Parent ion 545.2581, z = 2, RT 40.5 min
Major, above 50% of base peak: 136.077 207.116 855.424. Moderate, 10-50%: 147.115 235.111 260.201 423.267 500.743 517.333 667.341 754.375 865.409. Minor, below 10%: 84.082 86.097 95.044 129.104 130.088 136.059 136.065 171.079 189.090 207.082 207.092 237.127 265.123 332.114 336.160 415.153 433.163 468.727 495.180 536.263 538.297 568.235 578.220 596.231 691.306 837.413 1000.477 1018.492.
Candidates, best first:
1) AYTSEDYLK 99%
Formula: C49H72N10O18
Monoisotopic mass: 1088.5026 Da
Precursor mass error: -0.9 ppm
Share of listed intensity explained: 87%
Backbone bonds with an ion: 8 of 8
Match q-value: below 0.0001
Precursor neutral mass: 1088.502 Da
Fragment annotation:
ion	m/z
imm(Y)	136.077
a2	207.116
y7	855.424
y6	754.375
b2	235.111
y8-18^2	500.743
y1	147.115
y3	423.267
y5	667.341
y2	260.201
precursor-18^2	536.263
y4	538.297
int(TSED)	433.163
y1-17	130.088
y1-18	129.104
int(SED)	332.114
imm(K-17)	84.082
int(SEDY)	495.180
y7-18	837.413
imm(L/I)	86.097
b3	336.160
int(TS)	189.090
int(YT-28)	237.127
int(TS-18)	171.079
y8-18	1000.477
int(YT)	265.123
y8	1018.492

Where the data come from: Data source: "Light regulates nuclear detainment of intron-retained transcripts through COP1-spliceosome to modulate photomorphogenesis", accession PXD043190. The material is from Arabidopsis thaliana. Recorded for this sample: genotype: DCS1 overexpression (YFP tag); treatment: immunoprecipitation bait DCS1 (YFP tag). Proteins were proteolysed with trypsin. Spectra from Orbitrap Fusion, fragmentation method HCD.